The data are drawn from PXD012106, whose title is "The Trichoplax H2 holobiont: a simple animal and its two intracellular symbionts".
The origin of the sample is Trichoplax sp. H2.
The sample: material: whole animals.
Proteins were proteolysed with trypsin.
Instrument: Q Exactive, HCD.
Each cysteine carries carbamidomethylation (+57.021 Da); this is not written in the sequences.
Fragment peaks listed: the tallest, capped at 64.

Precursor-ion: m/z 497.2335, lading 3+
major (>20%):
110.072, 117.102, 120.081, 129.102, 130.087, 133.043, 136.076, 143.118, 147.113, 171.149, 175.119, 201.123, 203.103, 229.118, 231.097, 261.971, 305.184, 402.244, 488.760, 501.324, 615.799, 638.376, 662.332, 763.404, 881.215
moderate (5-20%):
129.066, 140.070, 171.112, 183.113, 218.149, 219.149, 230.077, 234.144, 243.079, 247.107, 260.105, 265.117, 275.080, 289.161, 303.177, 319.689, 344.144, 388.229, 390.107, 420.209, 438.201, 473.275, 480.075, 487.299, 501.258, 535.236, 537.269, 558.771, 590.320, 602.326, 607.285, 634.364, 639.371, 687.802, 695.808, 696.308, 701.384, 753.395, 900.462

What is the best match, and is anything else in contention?
VCNDTFDHVVQR
Probability: 0.99

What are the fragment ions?
120.081 -> imm F; 175.119 -> y1; 110.072 -> imm H; 402.244 -> y3; 615.799 -> y10 2+; 638.376 -> y5; 133.043 -> imm C(cam); 260.105 -> b2; 753.395 -> y6; 558.771 -> y9 2+; 501.258 -> y8 2+; 696.308 -> y11 2+ M+1; 319.689 -> y5 2+; 695.808 -> y11 2+; 303.177 -> y2; 900.462 -> y7; 607.285 -> y10-NH3 2+; 390.107 -> int CND

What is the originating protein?
WH2 domain-containing protein (TRIADDRAFT_26139, B3RZ44, Trichoplax adhaerens), residues 34 to 45.

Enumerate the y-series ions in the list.
y1, y2, y3, y5, y6, y7, y8, y9, y10 and y11.